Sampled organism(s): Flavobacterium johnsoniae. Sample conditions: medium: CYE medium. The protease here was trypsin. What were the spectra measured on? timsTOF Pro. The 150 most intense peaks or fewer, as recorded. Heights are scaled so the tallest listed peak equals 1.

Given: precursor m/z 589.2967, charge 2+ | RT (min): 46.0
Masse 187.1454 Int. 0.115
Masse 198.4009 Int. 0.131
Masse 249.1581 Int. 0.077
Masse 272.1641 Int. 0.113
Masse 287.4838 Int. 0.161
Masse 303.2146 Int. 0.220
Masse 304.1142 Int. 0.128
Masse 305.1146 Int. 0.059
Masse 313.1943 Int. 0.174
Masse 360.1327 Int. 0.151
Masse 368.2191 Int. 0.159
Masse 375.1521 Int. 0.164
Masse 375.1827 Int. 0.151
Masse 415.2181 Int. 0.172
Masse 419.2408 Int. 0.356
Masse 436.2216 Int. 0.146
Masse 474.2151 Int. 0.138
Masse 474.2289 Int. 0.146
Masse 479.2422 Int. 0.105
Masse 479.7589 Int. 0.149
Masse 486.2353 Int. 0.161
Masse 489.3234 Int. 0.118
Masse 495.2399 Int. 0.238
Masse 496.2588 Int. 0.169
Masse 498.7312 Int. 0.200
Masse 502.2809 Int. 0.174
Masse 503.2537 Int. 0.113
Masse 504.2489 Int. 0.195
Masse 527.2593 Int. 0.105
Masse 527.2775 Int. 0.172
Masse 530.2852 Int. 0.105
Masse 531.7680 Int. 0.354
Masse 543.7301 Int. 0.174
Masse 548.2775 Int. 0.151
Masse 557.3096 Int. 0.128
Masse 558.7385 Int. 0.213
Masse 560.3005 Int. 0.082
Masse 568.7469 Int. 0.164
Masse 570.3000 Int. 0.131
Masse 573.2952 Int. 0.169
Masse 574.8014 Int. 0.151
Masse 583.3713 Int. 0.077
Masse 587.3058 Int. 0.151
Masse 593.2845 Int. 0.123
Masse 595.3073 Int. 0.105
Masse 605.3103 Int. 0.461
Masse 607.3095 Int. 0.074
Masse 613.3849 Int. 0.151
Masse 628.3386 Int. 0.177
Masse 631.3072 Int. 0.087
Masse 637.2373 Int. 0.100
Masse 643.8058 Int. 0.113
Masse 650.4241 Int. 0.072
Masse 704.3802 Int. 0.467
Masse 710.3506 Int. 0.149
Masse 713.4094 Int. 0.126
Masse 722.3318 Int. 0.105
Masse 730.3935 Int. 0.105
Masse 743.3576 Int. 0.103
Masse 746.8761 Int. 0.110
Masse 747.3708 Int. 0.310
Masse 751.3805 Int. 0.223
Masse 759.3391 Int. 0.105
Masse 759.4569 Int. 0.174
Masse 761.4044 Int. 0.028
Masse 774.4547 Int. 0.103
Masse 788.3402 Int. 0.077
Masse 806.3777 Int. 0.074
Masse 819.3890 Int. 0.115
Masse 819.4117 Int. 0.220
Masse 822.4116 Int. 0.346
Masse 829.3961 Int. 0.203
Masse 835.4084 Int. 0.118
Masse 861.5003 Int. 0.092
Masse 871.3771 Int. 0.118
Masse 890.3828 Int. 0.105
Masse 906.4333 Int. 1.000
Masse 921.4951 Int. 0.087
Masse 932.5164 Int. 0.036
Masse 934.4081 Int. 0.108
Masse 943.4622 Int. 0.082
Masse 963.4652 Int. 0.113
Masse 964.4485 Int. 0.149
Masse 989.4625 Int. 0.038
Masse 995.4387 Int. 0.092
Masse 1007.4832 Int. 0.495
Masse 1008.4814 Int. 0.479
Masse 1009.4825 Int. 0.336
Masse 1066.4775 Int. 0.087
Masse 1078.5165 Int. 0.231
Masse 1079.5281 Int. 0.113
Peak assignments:
419.2408 y3
548.2775 y4
605.3103 y5
704.3802 y6
819.4117 y7
906.4333 y8
1007.4832 y9
504.2489 y9 2+
1078.5165 y10
272.1641 b3
474.2151 b5
573.2952 b6
759.3391 b8
890.3828 b9
530.2852 y4-H2O
587.3058 y5-H2O
989.4625 y9-H2O
495.2399 y9-H2O 2+
304.1142 TSD internal
375.1521 ATSD internal
305.1146 TSD internal M+1
1008.4814 y9 M+1
1009.4825 y9 M+2
1079.5281 y10 M+1
Putative peptide: VATSDVGEMLR
Est. probability: 99%
Competing matches: nothing close
Modifications: none
Formula: C48H84N14O18S
Monoisotopic mass: 1176.5809 Da
Mass error: -1.7 ppm
Matched intensity: 40%
Bond coverage: 9 of 10
Source protein: SusC/RagA family TonB-linked outer membrane protein (BKM63_11500, A0A1J7BUI5)
Observed mass: 1176.579 Da
Order not shown by the fragments: L10-R11